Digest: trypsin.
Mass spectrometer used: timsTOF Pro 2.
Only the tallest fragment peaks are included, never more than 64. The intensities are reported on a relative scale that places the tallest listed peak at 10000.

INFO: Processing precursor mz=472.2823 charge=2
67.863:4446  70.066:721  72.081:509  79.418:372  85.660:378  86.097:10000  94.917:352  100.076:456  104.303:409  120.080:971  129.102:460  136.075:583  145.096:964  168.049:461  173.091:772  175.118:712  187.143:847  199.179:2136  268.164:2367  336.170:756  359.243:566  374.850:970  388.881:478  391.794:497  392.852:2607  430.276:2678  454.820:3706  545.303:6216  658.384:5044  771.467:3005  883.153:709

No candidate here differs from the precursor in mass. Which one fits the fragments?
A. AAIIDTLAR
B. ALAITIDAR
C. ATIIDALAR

C, peptide ATIIDALAR. How many b and y ions does each candidate match? 2 for A, 1 for B and 7 for C.

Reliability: 0.99
Labelled peaks:
- 86.097: immonium L/I
- 545.303: y5
- 658.384: y6
- 771.467: y7
- 430.276: y4
- 268.164: b3-H2O
- 145.096: a2
- 173.091: b2
- 175.118: y1
- 359.243: y3